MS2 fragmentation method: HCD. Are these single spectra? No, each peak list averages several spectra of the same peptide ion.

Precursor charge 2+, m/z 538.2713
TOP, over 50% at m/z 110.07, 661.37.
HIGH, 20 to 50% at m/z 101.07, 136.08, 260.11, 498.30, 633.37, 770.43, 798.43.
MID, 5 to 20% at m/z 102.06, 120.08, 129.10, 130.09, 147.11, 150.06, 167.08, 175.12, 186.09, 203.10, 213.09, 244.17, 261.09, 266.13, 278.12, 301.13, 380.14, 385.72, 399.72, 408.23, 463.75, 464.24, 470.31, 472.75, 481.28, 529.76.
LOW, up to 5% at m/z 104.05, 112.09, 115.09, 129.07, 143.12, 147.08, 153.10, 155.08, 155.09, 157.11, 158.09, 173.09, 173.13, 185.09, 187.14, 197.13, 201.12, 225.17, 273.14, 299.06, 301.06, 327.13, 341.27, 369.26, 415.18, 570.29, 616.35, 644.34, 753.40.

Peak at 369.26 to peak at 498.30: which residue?
Observed difference: 129.04. Matching residue: glutamate (E). Residue mass: 129.04.

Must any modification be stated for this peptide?
No, none to report.

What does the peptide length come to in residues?
8 amino acid residues.

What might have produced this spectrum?
RLVEYHQM (0.99)

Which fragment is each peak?
  101.07 Imm-Q
  102.06 Imm-E
  104.05 Imm-M
  110.07 Imm-H
  112.09 Imm-R-NH3
  136.08 Imm-Y
  150.06 y1
  260.11 y2-H2O
  261.09 y2-NH3
  266.13 int(HQ)
  273.14 int(YH-CO)
  278.12 y2
  301.13 int(YH)
  341.27 a3
  369.26 b3
  399.72 b6^2
  415.18 y3
  463.75 b7^2
  464.24 b7^2 isotope
  470.31 a4
  481.28 b4-NH3
  498.30 b4
  529.76 p-NH3^2
  633.37 a5
  644.34 b5-NH3
  661.37 b5
  770.43 a6
  798.43 b6

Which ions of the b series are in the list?
b3, b4, b5, b6 and b7.

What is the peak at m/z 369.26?
At m/z 369.26 the ion is b3, which denotes the first 3 residues (RLV), charge 1+.

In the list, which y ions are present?
y1, y2 and y3.

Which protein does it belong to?
Adenylate kinase (adk, P69441), residues 167 to 174.